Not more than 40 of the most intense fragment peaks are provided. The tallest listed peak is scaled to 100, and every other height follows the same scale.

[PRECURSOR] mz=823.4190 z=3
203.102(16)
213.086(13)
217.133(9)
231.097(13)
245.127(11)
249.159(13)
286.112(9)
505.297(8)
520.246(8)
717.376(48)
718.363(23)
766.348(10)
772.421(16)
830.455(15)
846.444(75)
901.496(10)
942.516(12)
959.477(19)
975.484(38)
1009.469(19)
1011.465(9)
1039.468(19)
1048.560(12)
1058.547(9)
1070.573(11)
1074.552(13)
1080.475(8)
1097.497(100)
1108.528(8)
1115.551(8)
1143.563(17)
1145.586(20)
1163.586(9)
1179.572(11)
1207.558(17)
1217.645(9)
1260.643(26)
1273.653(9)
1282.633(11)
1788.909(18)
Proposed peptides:
  YLGEPVTQAVITVPAYFNDSQR, low, 60%
Neutral mass: 2467.235 Da
Peak annotations: 249.159 = a2; 766.348 = y6; 959.477 = b9; 1058.547 = b10; 1080.475 = y9-NH3; 1097.497 = y9

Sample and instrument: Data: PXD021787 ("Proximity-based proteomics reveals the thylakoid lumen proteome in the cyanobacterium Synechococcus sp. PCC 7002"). Species in the dataset: Synechococcus sp. and Picosynechococcus sp. PCC 7002. Conditions of this sample: strain: PCC 7002; material: cells; medium: A+ medium, 37 °C, continuous light; treatment: biotin-phenol 2.5 mM 30 min then H2O2 10 mM 1 min (APEX2 labelling); extract: streptavidin enrichment of biotinylated proteins, on-bead trypsin digest. The digest was prepared with trypsin. Measurements were performed with Q Exactive HF-X as the instrument. Fragments with a clear isotope pattern were recalculated as singly charged ions.